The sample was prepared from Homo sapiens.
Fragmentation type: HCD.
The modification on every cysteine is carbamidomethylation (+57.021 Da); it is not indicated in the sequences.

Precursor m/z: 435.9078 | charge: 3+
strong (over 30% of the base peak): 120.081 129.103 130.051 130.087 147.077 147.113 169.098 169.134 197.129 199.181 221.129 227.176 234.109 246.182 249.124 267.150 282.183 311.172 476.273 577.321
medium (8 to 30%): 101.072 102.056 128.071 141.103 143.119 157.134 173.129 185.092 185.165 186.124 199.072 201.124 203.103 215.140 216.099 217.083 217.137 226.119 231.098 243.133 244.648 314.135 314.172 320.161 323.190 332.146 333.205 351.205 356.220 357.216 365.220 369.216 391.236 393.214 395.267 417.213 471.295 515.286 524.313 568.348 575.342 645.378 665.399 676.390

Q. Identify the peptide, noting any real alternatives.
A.
#1 TFAPVNVTTEVK [confident, 99%]

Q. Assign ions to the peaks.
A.
102.056 imm. E
120.081 imm. F
129.103 y1-H2O
130.087 y1-NH3
147.113 y1
221.129 a2
246.182 y2
249.124 b2
311.172 PVN internal
314.135 TTE-H2O internal
320.161 b3
332.146 TTE internal
357.216 y3-H2O
417.213 b4
476.273 y4
577.321 y5
676.390 y6

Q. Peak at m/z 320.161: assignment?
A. The peak at m/z 320.161 comes from b3, that is, the first 3 residues (TFA), charge 1+.

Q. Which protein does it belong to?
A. Elongation factor 1-alpha 1 (EEF1A1, P68104), residues 279 to 290 (shared; other genes: 1).

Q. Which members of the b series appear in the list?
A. b2, b3 and b4.

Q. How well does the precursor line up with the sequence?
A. Theoretical m/z 435.9065; mass error +3.0 ppm.